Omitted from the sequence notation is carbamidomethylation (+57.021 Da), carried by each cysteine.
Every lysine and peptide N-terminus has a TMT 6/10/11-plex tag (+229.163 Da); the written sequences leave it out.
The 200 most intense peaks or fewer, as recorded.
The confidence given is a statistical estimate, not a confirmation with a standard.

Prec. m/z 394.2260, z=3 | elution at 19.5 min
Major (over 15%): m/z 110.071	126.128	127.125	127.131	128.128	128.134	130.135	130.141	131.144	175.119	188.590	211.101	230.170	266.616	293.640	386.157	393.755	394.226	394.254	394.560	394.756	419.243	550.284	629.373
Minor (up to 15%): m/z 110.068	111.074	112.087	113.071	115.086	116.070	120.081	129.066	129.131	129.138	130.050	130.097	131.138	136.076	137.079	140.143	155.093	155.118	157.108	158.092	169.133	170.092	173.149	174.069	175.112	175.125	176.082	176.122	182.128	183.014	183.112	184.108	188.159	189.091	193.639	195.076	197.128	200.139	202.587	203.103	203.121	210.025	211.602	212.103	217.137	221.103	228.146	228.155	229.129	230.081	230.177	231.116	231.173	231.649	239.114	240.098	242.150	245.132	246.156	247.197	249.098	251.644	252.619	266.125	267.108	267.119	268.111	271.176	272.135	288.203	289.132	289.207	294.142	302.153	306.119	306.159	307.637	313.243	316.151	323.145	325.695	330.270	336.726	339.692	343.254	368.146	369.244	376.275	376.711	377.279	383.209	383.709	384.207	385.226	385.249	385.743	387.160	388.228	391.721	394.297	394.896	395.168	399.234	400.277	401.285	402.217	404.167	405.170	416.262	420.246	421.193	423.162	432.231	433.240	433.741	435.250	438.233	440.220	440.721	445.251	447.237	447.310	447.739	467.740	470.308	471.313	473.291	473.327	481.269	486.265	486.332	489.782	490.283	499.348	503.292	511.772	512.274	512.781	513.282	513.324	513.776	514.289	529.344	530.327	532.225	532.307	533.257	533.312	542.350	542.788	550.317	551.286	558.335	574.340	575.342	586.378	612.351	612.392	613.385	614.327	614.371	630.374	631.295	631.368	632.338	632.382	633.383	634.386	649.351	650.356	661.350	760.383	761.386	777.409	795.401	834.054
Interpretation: RYESQLR
Match confidence: very strong
Modified residues: only the fixed ones | Chemical formula: C48[13C]4H86N15[15N]O15 | Calculated monoisotopic mass: 1179.6563 Da | Error: -0.1 ppm | Organism: Mus musculus | Order not fixed by the main ion series: none
Fragment matches: [(112.087, "immonium R-17"), (126.128, "tag reporter"), (127.125, "tag reporter"), (127.131, "tag reporter"), (128.128, "tag reporter"), (128.134, "tag reporter"), (129.131, "tag reporter"), (129.138, "tag reporter"), (130.135, "tag reporter"), (130.141, "tag reporter"), (131.138, "tag reporter"), (131.144, "tag reporter"), (136.076, "immonium Y"), (137.079, "immonium Y 13C"), (157.108, "y1-18"), (158.092, "y1-17"), (175.119, "y1"), (176.122, "y1 13C"), (193.639, "b1(2+)"), (230.170, "tag ion"), (231.173, "tag ion 13C"), (271.176, "y2-17"), (288.203, "y2"), (289.207, "y2 13C"), (339.692, "b3(2+)"), (383.209, "b4(2+)"), (383.709, "b4(2+) 13C"), (384.207, "b4(2+) 13C2"), (394.226, "precursor(3+)"), (394.560, "precursor(3+) 13C"), (394.896, "precursor(3+) 13C2"), (399.234, "y3-17"), (416.262, "y3"), (438.233, "b5-18(2+)"), (447.237, "b5(2+)"), (447.739, "b5(2+) 13C"), (486.265, "y4-17"), (503.292, "y4"), (532.307, "b2-17"), (533.312, "b2-17 13C"), (614.327, "y5-18"), (632.338, "y5"), (661.350, "b3-17"), (795.401, "y6")]

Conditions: The sample originates from Mus musculus. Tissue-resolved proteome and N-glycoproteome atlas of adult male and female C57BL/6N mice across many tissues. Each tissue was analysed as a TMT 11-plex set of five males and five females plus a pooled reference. Sample conditions: strain: C57BL/6N; sex: male and female mixed in TMT set. The enzyme used for digestion was trypsin. MS/MS on Orbitrap Exploris 240, fragmentation by HCD.